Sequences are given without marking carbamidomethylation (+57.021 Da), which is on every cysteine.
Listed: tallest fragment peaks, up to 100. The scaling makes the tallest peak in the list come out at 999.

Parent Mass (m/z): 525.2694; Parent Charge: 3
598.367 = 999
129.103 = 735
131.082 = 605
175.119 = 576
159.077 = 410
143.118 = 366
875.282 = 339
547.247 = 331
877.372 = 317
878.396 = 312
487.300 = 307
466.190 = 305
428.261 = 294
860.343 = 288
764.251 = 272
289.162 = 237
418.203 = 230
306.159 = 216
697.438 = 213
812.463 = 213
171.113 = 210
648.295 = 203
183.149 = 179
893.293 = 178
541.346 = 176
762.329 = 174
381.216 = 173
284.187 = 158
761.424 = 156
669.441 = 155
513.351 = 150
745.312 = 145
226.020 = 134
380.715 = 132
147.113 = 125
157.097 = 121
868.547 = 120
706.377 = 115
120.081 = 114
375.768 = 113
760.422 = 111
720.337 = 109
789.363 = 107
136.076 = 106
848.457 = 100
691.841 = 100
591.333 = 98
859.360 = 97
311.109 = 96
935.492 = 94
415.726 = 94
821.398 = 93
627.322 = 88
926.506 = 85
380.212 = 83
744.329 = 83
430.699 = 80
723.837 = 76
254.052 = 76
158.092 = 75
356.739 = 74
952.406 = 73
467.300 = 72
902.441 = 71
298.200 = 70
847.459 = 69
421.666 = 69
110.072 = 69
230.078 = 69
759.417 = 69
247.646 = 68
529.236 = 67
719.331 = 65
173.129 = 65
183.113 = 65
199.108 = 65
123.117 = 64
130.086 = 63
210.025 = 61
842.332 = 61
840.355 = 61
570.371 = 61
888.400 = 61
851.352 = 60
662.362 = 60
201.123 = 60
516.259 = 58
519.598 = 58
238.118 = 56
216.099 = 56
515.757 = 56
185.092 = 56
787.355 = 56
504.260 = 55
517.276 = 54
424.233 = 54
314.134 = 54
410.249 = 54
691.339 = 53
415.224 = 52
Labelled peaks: {"175.119": "y1 +R", "289.162": "y2 +N", "418.203": "y3 +E", "547.247": "y4 +E", "648.295": "y5 +T", "877.372": "y7 +DN", "428.261": "b4", "541.346": "b5 +I", "598.367": "b6 +G", "697.438": "b7 +V", "812.463": "b8 +D", "926.506": "b9 +N", "158.092": "y1-NH3", "529.236": "y4-H2O", "744.329": "y6-H2O", "745.312": "y6-NH3", "859.360": "y7-H2O", "860.343": "y7-NH3", "410.249": "b4-H2O", "691.339": "b13-H2O^2+", "513.351": "a5", "570.371": "a6", "669.441": "a7", "519.598": "precursor-NH3^3+"}
Candidates, best first:
1. RLASIGVDNTEENR: 99%
PTMs: none
Formula: C63H108N22O25
Error: +0.5 ppm
Matched intensity: 35%
Backbone bonds with an ion: 10 of 13
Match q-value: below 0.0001
Organism: Ectocarpus siliculosus
Measured neutral mass: 1572.786 Da
Residues the ladder does not order: R1-S4

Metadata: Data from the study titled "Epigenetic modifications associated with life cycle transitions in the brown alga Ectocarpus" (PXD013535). Species sampled: Ectocarpus siliculosus. Recorded for this sample: strain: Ec32; material: histones from isolated nuclei; extract: acid-extracted histones, SDS-PAGE gel band, protease digest. Proteins were cut into peptides with trypsin. Note that the data were acquired on Q Exactive HF-X with HCD fragmentation.